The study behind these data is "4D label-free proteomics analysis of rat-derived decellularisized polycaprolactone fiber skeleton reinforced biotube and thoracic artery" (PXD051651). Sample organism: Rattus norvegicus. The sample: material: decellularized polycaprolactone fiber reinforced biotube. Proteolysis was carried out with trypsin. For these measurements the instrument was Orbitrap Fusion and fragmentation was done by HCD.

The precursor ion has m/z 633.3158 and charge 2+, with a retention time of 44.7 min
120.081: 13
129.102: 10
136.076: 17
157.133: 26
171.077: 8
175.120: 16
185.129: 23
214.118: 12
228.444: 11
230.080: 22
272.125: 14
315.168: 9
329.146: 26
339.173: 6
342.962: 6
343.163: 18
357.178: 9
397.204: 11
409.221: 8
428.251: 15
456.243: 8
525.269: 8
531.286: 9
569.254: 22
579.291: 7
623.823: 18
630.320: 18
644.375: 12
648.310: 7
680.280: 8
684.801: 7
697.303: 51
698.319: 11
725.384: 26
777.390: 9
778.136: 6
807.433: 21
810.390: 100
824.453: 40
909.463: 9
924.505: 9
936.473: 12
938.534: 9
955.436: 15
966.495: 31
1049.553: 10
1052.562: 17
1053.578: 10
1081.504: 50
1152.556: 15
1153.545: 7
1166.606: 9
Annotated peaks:
mz,ion
175.120,y1 +R
409.221,y3 +SF
569.254,y4 +C(+57.02)
697.303,y5 +Q
810.390,y6 +I
909.463,y7 +V
966.495,y8 +G
1081.504,y9 +D
1152.556,y10 +A
185.129,b2 +LA
357.178,b4 +DG
456.243,b5 +V
680.280,y5-NH3
339.173,b4-H2O
157.133,a2
428.251,a5
272.125,DGV internal
343.163,ADGV internal
120.081,imm. F
Assignment: LADGVIQC(+57.02)SFR
Reliability: 99%
Explained intensity: 51%
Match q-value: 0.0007
Residues the ladder does not order: S9-F10